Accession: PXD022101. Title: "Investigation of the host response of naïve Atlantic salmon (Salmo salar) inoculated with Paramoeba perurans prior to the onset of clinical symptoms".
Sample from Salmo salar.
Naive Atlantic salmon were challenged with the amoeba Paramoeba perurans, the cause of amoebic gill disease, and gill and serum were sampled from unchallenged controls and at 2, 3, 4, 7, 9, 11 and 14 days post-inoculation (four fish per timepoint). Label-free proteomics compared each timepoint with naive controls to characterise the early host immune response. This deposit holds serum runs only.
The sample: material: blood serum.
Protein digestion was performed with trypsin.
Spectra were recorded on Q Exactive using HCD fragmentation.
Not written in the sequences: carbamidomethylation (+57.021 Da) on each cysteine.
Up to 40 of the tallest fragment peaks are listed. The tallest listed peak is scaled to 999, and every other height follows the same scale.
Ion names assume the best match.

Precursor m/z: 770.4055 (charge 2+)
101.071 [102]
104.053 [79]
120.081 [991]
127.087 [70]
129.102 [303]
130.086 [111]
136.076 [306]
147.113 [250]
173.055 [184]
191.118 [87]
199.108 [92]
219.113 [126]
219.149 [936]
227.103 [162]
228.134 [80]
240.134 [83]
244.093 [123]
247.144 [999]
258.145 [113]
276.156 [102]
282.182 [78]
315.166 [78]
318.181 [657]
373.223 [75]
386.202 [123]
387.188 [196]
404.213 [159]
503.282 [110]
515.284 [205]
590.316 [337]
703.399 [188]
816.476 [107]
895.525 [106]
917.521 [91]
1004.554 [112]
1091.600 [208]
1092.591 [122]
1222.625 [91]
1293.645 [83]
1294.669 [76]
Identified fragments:
147.113: y1
276.156: y2
404.213: y3
503.282: y4
590.316: y5
703.399: y6
816.476: y7
917.521: y8
1004.554: y9
1091.600: y10
1222.625: y11
247.144: b2
318.181: b3
129.102: y1-18
130.086: y1-17
258.145: y2-18
386.202: y3-18
387.188: y3-17
219.149: a2
191.118: int FA-28
219.113: int FA
228.134: int VQ
315.166: int SVQ
101.071: Imm-Q
104.053: Imm-M
120.081: Imm-F
Match: VFAMSSTLISVQEK
Assignment confidence: 99%
Modified residues: none
Formula: C68H114N16O22S
Calculated mass: 1538.8014 Da
Error: -3.2 ppm
Bond coverage: 12 of 13
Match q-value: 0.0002
Residues whose order the peaks leave open: V1-F2